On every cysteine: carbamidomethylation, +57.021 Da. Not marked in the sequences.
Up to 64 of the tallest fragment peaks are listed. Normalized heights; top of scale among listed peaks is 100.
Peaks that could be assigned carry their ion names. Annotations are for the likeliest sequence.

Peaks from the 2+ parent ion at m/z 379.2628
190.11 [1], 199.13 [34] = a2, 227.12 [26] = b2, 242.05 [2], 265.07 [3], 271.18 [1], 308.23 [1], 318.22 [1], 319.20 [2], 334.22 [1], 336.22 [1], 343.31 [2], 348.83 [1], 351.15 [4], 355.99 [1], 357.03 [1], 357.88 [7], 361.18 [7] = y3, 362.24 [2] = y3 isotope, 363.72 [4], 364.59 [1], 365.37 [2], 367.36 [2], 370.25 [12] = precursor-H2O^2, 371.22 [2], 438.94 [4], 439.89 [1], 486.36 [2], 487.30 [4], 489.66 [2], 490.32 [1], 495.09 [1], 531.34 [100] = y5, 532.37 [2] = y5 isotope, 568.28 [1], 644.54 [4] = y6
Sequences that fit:
* LIGILTK: 75%
Neutral mass: 756.511 Da

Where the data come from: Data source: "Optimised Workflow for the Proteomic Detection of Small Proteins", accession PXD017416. The material is from Bacillus subtilis subsp. subtilis str. 168. Conditions of this sample: strain: 168 trp+; material: cells; extract: Lys-C digest; method: LTQ Orbitrap Elite, CID. How were the ions fragmented? By CID. Low-resolution MS/MS; allow 0.5 m/z on fragment masses.